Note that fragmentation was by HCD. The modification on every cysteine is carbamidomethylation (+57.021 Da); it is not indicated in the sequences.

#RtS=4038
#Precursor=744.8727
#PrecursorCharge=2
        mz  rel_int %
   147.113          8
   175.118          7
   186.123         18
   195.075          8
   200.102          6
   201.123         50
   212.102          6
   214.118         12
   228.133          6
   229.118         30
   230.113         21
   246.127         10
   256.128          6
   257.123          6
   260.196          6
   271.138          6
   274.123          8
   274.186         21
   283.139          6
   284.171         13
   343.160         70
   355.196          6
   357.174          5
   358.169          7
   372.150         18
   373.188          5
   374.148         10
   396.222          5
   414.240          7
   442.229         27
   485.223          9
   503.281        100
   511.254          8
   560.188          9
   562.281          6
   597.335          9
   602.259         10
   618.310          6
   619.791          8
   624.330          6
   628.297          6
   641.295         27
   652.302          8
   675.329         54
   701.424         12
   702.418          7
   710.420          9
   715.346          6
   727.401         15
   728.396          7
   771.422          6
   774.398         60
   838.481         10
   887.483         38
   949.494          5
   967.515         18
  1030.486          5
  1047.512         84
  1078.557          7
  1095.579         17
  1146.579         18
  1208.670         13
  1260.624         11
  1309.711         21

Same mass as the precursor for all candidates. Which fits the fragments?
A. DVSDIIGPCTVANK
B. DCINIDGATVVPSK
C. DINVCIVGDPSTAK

C, sequence DINVCIVGDPSTAK.

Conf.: 99%
Labelled peaks: 503.281 y5; 1047.512 y10; 343.160 b3; 774.398 y8; 675.329 y7; 201.123 a2; 887.483 y9; 229.118 b2; 442.229 b4; 1146.579 y11; 186.123 int NV-CO; 214.118 int NV; 1260.624 y12; 374.148 int NVC; 602.259 b5; 246.127 int CI-CO; 274.123 int CI; 147.113 y1; 228.133 int IN; 715.346 b6; 618.310 y6; 357.174 int PSTA; 373.188 int VCI; 1030.486 y10-NH3